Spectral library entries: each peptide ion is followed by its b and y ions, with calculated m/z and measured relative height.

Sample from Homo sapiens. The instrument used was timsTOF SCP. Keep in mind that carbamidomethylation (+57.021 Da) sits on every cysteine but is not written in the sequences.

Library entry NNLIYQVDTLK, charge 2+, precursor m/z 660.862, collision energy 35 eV
229.093[73] "b2"
342.177[100] "b3"
476.271[68] "y4"
575.340[8] "y5"
703.398[69] "y6"
866.462[83] "y7"
979.546[22] "y8"
1092.630[34] "y9"

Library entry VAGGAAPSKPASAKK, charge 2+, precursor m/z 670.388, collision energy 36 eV
275.208[33] "y2"
285.156[100] "b4"
346.245[47] "y3"
356.193[93] "b5"
427.230[99] "b6"
433.277[59] "y4"
504.314[53] "y5"
524.283[30] "b7"
601.367[89] "y6"
611.315[4] "b8"
729.462[41] "y7"
739.410[33] "b9"
816.494[13] "y8"
836.462[38] "b10"
907.500[34] "b11"
913.547[72] "y9"
984.584[57] "y10"
1055.621[19] "y11"
1065.569[32] "b13"
1112.642[10] "y12"
1169.664[14] "y13"
1193.664[26] "b14"

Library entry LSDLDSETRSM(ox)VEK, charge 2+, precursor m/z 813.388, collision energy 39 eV
316.150[100] "b3"
375.224[85] "y3"
544.261[71] "b5"
631.293[53] "b6"
866.440[64] "y7"
995.483[84] "y8"
1082.515[28] "y9"
1197.542[70] "y10"

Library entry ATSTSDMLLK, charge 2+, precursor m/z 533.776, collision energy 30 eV
260.197[48] "y2"
361.172[38] "b4"
373.281[38] "y3"
504.321[52] "y4"
619.348[62] "y5"
706.380[88] "y6"
807.428[46] "y7"
894.460[100] "y8"
995.508[39] "y9"

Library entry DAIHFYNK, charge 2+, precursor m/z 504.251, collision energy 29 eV
261.156[37] "y2"
300.155[46] "b3"
424.219[12] "y3"
437.214[100] "b4"
571.287[77] "y4"
584.283[83] "b5"
708.346[97] "y5"
747.346[77] "b6"
821.430[28] "y6"
861.389[11] "b7"

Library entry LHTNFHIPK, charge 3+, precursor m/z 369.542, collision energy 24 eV
244.166[50] "y2"
251.150[79] "b2"
321.192[85] "y5^2"
352.198[52] "b3"
357.250[69] "y3"
375.688[55] "b6^2"
378.214[42] "y6^2"
428.737[100] "y7^2"
466.241[69] "b4"
494.309[14] "y4"
613.309[51] "b5"
750.368[74] "b6"

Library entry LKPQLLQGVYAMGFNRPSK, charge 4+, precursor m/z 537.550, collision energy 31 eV
242.186[38] "b2"
301.174[32] "y5^2"
331.198[50] "y3"
339.239[49] "b3"
347.237[71] "b6^2"
403.219[70] "y7^2"
467.298[40] "b4"
468.740[100] "y8^2"
487.299[34] "y4"
504.258[92] "y9^2"
580.382[47] "b5"
585.790[80] "y10^2"
601.342[55] "y5"
635.324[57] "y11^2"
663.835[74] "y12^2"
693.466[24] "b6"
727.864[55] "y13^2"
748.410[32] "y6"
773.926[17] "b14^2"
805.432[44] "y7"
878.546[32] "b8"
904.977[65] "y16^2"
936.472[69] "y8"
1007.509[54] "y9"
1170.572[25] "y10"

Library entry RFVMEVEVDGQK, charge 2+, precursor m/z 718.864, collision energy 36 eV
332.193[59] "y3"
447.220[71] "y4"
534.286[47] "b4"
546.288[77] "y5"
663.328[100] "b5"
675.331[43] "y6"
762.397[79] "b6"
891.439[83] "b7"
903.442[54] "y8"
990.508[71] "b8"
1105.535[80] "b9"
1133.551[76] "y10"
1162.556[37] "b10"
1290.615[8] "b11"

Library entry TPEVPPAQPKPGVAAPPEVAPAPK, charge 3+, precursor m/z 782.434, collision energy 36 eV
412.255[57] "y4"
427.219[88] "b4"
524.271[90] "b5"
582.361[95] "y6"
808.456[96] "y8"
905.509[43] "y9"
911.515[73] "y19^2"
960.041[100] "y20^2"
1300.726[43] "y14"

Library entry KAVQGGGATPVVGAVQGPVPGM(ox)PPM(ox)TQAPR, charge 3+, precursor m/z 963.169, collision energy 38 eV
343.209[58] "y3"
457.232[72] "y8^2"
561.817[60] "b13^2"
597.336[55] "b14^2"
607.786[36] "y11^2"
710.899[100] "b16^2"
734.358[58] "y14^2"
913.456[26] "y8"
988.025[76] "b22^2"
1060.491[81] "y9"
1065.605[13] "b12"
1214.566[55] "y11"
1292.732[30] "b15"
1410.687[32] "y13"

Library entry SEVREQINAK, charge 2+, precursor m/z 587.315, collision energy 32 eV
218.150[74] "y2"
332.193[98] "y3"
445.277[100] "y4"
472.251[66] "b4"
573.336[59] "y5"
601.294[94] "b5"
702.378[81] "y6"
729.353[51] "b6"
842.437[58] "b7"
956.480[15] "b8"
957.548[20] "y8"
1027.517[53] "b9"

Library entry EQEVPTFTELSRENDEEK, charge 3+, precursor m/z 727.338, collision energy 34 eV
258.108[34] "b2"
276.155[58] "y2"
387.151[6] "b3"
405.198[58] "y3"
486.219[39] "b4"
520.225[13] "y4"
675.313[100] "y11^2"
684.320[67] "b6"
748.847[75] "y12^2"
799.371[14] "y13^2"
830.894[41] "b14^2"
847.897[58] "y14^2"
897.431[61] "y15^2"
961.953[75] "y16^2"
1025.982[46] "y17^2"

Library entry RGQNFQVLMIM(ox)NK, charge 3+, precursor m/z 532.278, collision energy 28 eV
261.156[30] "y2"
302.154[41] "b5^2"
342.188[79] "b3"
366.183[33] "b6^2"
383.204[32] "y6^2"
408.191[25] "y3"
415.717[30] "b7^2"
456.231[100] "b4"
521.275[23] "y4"
570.301[39] "y9^2"
603.300[26] "b5"
652.316[38] "y5"
731.358[34] "b6"
765.400[31] "y6"
830.427[25] "b7"
864.468[13] "y7"
943.511[13] "b8"
992.527[24] "y8"